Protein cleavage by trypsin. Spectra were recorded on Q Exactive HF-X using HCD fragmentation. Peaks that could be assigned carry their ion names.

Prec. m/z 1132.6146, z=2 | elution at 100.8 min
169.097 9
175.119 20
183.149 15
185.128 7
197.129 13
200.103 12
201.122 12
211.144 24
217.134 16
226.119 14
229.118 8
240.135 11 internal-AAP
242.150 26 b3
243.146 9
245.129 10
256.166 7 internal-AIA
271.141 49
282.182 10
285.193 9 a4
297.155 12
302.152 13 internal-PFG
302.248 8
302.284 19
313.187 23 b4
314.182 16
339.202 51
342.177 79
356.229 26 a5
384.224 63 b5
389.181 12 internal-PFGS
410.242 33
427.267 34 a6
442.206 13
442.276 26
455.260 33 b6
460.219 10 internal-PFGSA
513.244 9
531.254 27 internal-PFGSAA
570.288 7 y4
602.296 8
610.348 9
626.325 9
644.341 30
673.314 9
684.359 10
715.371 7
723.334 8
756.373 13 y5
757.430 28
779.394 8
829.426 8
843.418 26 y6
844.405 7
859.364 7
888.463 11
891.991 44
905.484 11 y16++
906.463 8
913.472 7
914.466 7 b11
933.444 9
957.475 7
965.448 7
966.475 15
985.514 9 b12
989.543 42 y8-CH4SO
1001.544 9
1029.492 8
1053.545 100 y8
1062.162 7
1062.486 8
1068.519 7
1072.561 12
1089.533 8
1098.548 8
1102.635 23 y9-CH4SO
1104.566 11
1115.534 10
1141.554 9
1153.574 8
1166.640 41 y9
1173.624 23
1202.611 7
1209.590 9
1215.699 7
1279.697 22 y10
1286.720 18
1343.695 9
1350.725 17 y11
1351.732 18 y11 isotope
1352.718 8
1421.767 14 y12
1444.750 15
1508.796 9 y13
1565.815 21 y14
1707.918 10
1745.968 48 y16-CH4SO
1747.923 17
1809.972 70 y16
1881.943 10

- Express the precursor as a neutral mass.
  It comes to 2263.215 Da, via (m/z − 1.00728) × 2.

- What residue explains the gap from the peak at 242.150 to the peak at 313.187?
  Difference 71.037, in line with alanine (A) (residue mass 71.037).

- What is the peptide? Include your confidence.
  GAIAAAPFGSAAILPISWM(ox)YIK [98%]

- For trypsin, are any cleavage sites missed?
  No.

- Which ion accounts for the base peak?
  Peak m/z 1053.545 -> y8: the last 8 residues (PISWMYIK), charge 1+.